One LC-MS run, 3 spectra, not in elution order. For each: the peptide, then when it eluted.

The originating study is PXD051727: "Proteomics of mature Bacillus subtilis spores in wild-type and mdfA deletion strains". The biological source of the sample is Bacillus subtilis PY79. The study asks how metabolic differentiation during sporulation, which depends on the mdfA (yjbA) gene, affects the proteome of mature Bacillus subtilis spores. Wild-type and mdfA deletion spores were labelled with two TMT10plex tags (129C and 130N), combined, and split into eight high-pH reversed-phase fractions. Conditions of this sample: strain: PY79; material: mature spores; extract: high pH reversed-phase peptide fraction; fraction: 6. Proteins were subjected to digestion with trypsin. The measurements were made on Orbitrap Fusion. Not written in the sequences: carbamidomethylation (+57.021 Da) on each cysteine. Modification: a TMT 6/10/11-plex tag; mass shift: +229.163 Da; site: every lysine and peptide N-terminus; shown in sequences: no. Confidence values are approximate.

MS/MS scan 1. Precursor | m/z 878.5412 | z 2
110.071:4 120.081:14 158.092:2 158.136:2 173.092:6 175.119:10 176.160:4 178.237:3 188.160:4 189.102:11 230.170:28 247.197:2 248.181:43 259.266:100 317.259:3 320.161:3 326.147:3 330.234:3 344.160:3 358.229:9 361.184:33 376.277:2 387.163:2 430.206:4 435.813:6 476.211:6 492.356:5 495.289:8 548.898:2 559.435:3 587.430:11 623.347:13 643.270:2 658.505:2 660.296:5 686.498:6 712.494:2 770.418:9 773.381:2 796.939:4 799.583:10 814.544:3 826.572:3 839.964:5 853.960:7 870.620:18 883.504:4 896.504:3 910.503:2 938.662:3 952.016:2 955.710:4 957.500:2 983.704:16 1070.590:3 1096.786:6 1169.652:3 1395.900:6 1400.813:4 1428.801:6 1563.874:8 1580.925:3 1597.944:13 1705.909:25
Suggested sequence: KVLAIIPSN[Deamidated]GER
Reliability: 0.99
Assignments:
110.071 4 none
120.081 14 none
158.092 2 y1-NH3
158.136 2 none
173.092 6 none
175.119 10 y1
176.160 4 none
178.237 3 none
188.160 4 none
189.102 11 none
230.170 28 tag ion
247.197 2 none
248.181 43 none
259.266 100 none
317.259 3 none
320.161 3 none
326.147 3 none
330.234 3 none
344.160 3 y3-NH3
358.229 9 none
361.184 33 y3
376.277 2 none
387.163 2 none
430.206 4 none
435.813 6 none
476.211 6 y4
492.356 5 none
495.289 8 none
548.898 2 b6²⁺
559.435 3 a1
587.430 11 b1
623.347 13 none
643.270 2 y6-NH3
658.505 2 a2
660.296 5 y6
686.498 6 b2
712.494 2 none
770.418 9 none
773.381 2 y7
796.939 4 none
799.583 10 b3
814.544 3 none
826.572 3 none
839.964 5 none
853.960 7 none
870.620 18 b4
883.504 4 none
896.504 3 none
910.503 2 none
938.662 3 none
952.016 2 none
955.710 4 a5
957.500 2 y9
983.704 16 b5
1070.590 3 y10
1096.786 6 b6
1169.652 3 y11
1395.900 6 b9
1400.813 4 none
1428.801 6 none
1563.874 8 none
1580.925 3 none
1597.944 13 none
1705.909 25 none
Retention time: 61.0 min

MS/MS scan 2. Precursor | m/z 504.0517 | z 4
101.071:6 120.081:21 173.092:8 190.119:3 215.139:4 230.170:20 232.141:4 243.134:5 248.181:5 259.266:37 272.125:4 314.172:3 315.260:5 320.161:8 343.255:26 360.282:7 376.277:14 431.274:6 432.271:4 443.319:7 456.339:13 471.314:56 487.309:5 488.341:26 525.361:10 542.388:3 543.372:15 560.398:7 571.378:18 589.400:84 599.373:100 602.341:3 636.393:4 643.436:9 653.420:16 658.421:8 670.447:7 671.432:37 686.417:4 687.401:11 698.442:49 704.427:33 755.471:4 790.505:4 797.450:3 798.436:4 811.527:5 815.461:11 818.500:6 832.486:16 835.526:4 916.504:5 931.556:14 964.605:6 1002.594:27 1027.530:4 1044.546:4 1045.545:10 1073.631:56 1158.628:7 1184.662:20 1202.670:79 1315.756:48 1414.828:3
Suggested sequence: LQQVIEAAVQN[Deamidated]GRK
Reliability: 0.99
Assignments:
101.071 6 imm. Q
120.081 21 none
173.092 8 none
190.119 3 none
215.139 4 internal-IE-CO
230.170 20 tag ion
232.141 4 none
243.134 5 internal-IE
248.181 5 none
259.266 37 none
272.125 4 internal-EAA
314.172 3 internal-IEA
315.260 5 a1
320.161 8 none
343.255 26 b1
360.282 7 none
376.277 14 y1
431.274 6 none
432.271 4 none
443.319 7 a2
456.339 13 none
471.314 56 b2
487.309 5 none
488.341 26 none
525.361 10 none
542.388 3 none
543.372 15 none
560.398 7 none
571.378 18 a3
589.400 84 y3
599.373 100 b3
602.341 3 none
636.393 4 none
643.436 9 none
653.420 16 none
658.421 8 none
670.447 7 a4
671.432 37 none
686.417 4 y4-H2O
687.401 11 y4-NH3
698.442 49 b4
704.427 33 y4
755.471 4 none
790.505 4 none
797.450 3 none
798.436 4 none
811.527 5 b5
815.461 11 y5-NH3
818.500 6 none
832.486 16 y5
835.526 4 none
916.504 5 none
931.556 14 y6
964.605 6 none
1002.594 27 y7
1027.530 4 none
1044.546 4 none
1045.545 10 none
1073.631 56 y8
1158.628 7 none
1184.662 20 y9-H2O
1202.670 79 y9
1315.756 48 y10
1414.828 3 y11
Retention time: 71.6 min

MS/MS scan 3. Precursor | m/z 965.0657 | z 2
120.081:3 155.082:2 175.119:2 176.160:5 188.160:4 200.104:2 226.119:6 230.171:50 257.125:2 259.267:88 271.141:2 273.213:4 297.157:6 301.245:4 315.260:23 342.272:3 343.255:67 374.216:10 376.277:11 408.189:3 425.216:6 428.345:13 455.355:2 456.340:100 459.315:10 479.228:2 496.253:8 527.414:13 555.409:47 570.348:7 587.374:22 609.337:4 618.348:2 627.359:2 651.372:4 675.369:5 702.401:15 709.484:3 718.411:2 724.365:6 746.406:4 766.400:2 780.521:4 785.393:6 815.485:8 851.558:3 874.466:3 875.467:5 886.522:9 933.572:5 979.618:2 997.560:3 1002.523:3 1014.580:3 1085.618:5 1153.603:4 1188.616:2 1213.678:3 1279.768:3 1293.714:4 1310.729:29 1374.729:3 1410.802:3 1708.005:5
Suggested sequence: LLVPGAAQAIDQM[Oxidation]K
Reliability: 0.99
Assignments:
120.081 3 none
155.082 2 internal-PG
175.119 2 none
176.160 5 none
188.160 4 none
200.104 2 internal-AQ
226.119 6 internal-PGA
230.171 50 tag ion
257.125 2 none
259.267 88 none
271.141 2 internal-AAQ
273.213 4 none
297.157 6 internal-PGAA
301.245 4 none
315.260 23 a1
342.272 3 none
343.255 67 b1
374.216 10 none
376.277 11 y1
408.189 3 none
425.216 6 internal-PGAAQ
428.345 13 a2
455.355 2 none
456.340 100 b2
459.315 10 y2-CH4SO
479.228 2 none
496.253 8 internal-PGAAQA
527.414 13 a3
555.409 47 b3
570.348 7 none
587.374 22 y3-CH4SO
609.337 4 none
618.348 2 none
627.359 2 none
651.372 4 y3
675.369 5 none
702.401 15 y4-CH4SO
709.484 3 b5
718.411 2 none
724.365 6 none
746.406 4 none
766.400 2 y4
780.521 4 b6
785.393 6 none
815.485 8 y5-CH4SO
851.558 3 b7
874.466 3 none
875.467 5 none
886.522 9 y6-CH4SO
933.572 5 none
979.618 2 b8
997.560 3 none
1002.523 3 none
1014.580 3 y7-CH4SO
1085.618 5 y8-CH4SO
1153.603 4 none
1188.616 2 none
1213.678 3 y10-CH4SO
1279.768 3 none
1293.714 4 none
1310.729 29 y11-CH4SO
1374.729 3 y11
1410.802 3 none
1708.005 5 none
Retention time: 70.0 min